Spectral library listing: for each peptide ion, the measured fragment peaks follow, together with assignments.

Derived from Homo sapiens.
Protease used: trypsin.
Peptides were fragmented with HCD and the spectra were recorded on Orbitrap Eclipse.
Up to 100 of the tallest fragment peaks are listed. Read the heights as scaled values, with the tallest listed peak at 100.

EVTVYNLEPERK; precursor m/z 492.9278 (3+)
102.055 5 a1
110.071 10
120.080 7
129.102 17 y1-H2O
136.066 3
136.075 25 immonium Y
138.091 2
147.112 3 y1
155.117 3
158.092 3
160.042 3
171.148 6
173.128 27
175.118 10
177.102 3
178.052 16
179.037 8
179.053 2
181.576 7
181.597 21
182.080 14
183.112 24
183.150 4
185.147 3
185.164 57
193.163 2
199.143 3
200.139 3
201.123 30 a2
210.025 16
211.009 7
211.107 8 b2-H2O
213.159 66
215.138 4
226.118 3
227.102 3
229.118 4 b2
233.092 3
235.143 6
237.123 6
241.996 6
243.132 3
250.118 2
253.093 5
263.139 2
267.205 4
272.171 5
277.018 16
278.114 12
281.114 4
281.149 100
281.186 3
294.146 3
303.214 5 y2
306.005 3
307.004 4
312.154 11 b3-H2O
312.228 37
364.185 2 internal TVY
364.688 2
365.218 8
383.229 5
393.212 8
400.221 4
401.214 12
403.863 2
411.222 11 b4-H2O
412.236 2
416.890 15 y10^3
443.243 8 y7^2
455.020 12
457.071 4
473.030 60
475.080 9
480.922 5
481.254 7
486.928 6 prec-H2O^3
487.259 8 prec-H2O^3+i
512.282 3 y4-NH3
524.775 72 y8^2
529.309 37 y4
574.306 17 y9^2
579.266 4
592.358 3
623.296 3
624.832 30 y10^2
643.316 3
644.930 3
658.351 10 y5
667.350 3
720.381 3
757.381 3
771.438 11 y6
796.326 3
807.406 4
885.477 8 y7
886.466 5
920.448 3
1048.540 7 y8
1049.525 5
ID confidence: 99%

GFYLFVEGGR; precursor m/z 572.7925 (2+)
84.045 8 immonium E-H2O
84.082 17
85.011 6
86.098 55 immonium L/I
92.017 6
93.781 6
104.984 8
110.072 11
115.088 8
119.051 8
120.083 55 immonium F
127.088 7
129.104 18
130.088 7
134.098 8
134.995 41
136.078 100 immonium Y
141.068 6
147.115 14
158.094 10 y1-NH3
169.136 10
173.132 6
175.122 19 y1
175.585 5
177.105 25 a2
178.056 25
179.040 6
181.595 64
187.146 7
199.185 17
201.127 17
205.100 9 b2
210.029 28
211.012 29
226.000 6
226.024 16
227.179 15
228.179 6
248.068 6
249.163 11
277.156 10
289.167 19 y3
317.152 6
323.144 8
368.167 31 b3
387.199 8
418.212 16 y4
470.758 11 y8^2
473.199 8
481.250 11 b4
504.330 6
517.282 31 y5
558.301 10
657.092 7
657.340 7
661.328 8
661.586 10
661.853 9
664.353 72 y6
674.423 9
727.395 7 b6
777.436 28 y7
940.499 10 y8
ID confidence: 99%